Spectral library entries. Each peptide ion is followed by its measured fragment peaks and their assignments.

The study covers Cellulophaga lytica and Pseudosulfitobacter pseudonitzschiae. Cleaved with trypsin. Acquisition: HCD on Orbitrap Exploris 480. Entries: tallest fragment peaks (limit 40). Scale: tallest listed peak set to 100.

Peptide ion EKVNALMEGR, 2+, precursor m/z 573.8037
101.071 8
104.053 10 immonium M
129.102 56
130.087 5
147.113 12
175.119 5 y1
222.125 6
232.141 15 y2
240.134 57 b2-H2O
258.145 16 b2
276.155 6
317.128 18
321.194 8
339.202 14 b3-H2O
357.214 25 b3
361.183 10 y3
430.214 5 int(NALM)
436.221 5
460.276 4
470.776 8
471.266 11
492.224 29 y4
508.294 23
509.280 20 y9 2+
514.764 10
556.288 13
556.779 7
564.796 42 precursor-H2O 2+
571.309 5
589.322 9
605.309 39 y5
676.344 32 y6
717.414 19
773.364 5 y7-NH3
790.388 93 y7
830.502 13
871.475 7
889.458 100 y8
1000.511 6
1015.579 8
Match confidence: 0.99